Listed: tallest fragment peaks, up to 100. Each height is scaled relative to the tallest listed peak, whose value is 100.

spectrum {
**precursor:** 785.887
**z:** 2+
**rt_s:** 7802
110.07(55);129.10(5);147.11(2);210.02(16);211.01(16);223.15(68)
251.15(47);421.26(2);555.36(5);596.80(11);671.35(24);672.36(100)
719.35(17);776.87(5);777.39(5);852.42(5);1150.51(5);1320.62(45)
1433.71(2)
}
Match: HIGLSNETPWGTMK (strong)
Elemental formula: C69H107N19O21S | Intensity explained: 62% | Cleavages seen: 6 of 13 | Stretches of unproven order: G3-L4, S5-T8, P9-G11, T12-M13
Annotation:
110.07 → imm(H)
129.10 → y1-H2O
147.11 → y1
223.15 → a2
251.15 → b2
421.26 → b4
596.80 → b11(2+)
719.35 → y6
776.87 → precursor-H2O(2+)
852.42 → b8
1150.51 → y10
1320.62 → y12
1433.71 → y13

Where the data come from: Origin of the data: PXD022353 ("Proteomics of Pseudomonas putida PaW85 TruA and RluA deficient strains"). Species: Pseudomonas putida KT2440. Conditions of this sample: strain: PaW85 (KT2440 isogenic); material: whole cells; genotype: wild type; medium: M9 glucose + casamino acids; time: mid-log phase. For digestion, trypsin was used. Note that the instrument was LTQ Orbitrap XL.